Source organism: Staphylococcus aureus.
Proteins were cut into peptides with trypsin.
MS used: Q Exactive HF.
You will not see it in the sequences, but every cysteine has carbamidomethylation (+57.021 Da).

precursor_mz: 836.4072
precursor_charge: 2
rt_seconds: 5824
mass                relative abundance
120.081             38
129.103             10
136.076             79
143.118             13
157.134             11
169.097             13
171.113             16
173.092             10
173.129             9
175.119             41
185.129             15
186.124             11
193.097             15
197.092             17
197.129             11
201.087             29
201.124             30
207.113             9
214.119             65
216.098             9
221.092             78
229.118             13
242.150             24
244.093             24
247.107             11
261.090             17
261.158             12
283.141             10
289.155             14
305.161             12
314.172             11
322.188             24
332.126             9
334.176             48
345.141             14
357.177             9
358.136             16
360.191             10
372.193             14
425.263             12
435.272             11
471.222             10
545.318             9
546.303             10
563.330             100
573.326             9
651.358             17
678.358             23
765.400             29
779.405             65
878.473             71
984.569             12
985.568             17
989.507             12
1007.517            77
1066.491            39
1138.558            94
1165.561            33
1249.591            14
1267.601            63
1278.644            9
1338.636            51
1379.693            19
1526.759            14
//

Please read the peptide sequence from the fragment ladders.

The precursor is at m/z 836.4072, its charge is 2+, and its neutral mass is 1670.800 Da.

Take water plus a proton (19.018) as the start and read the y series from the C-terminus:
y1 175.119: +156.101 = R
y2 322.188: +147.069 = F
y3 435.272: +113.084 = L/I
y4 563.330: +128.058 = Q
y5 678.358: +115.028 = D
y6 779.405: +101.047 = T
y7 878.473: +99.068 = V
y8 1007.517: +129.044 = E
y9 1138.558: +131.041 = M
y10 1267.601: +129.043 = E
y11 1338.636: +71.035 = A
How far from the last y ion to MH+? 333.17 = unidentified residues

b ladder from the N-terminus, baseline proton = 1.007:
b2 221.092: +220.085 = perhaps G + Y (order unknown)
b3 334.176: +113.084 = L/I

So far the sequence reads [gap 220.085]LAEMEVTDQLFR, with masses in place of the unread parts. L = Leu or Ile.

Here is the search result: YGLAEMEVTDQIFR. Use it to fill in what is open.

220.085: YG, 220.085 by calculation
Its calculated mass is 1670.797 Da, and the precursor gives 1670.800.

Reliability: near certain, 99%
Peak identities:
  563.330 y4
  1138.558 y9
  136.076 immonium Y
  221.092 b2
  1007.517 y8
  878.473 y7
  779.405 y6
  1267.601 y10
  1338.636 y11
  334.176 b3
  175.119 y1
  120.081 immonium F
  201.124 internal-VT
  201.087 internal-AE
  322.188 y2
  242.150 internal-QI
  244.093 internal-DQ
  678.358 y5
  261.090 internal-EM
  171.113 internal-GL
  185.129 internal-LA
  193.097 a2
  345.141 internal-TDQ
  1249.591 y10-H2O
  229.118 internal-EV
  143.118 internal-GL-CO
  305.161 y2-NH3
  989.507 y8-H2O
  261.158 internal-IF
  157.134 internal-LA-CO
  435.272 y3
  314.172 internal-LAE
  173.092 internal-AE-CO
  546.303 y4-NH3
  545.318 y4-H2O
  357.177 internal-DQI
  173.129 internal-VT-CO
  332.126 internal-AEM
  216.098 internal-DQ-CO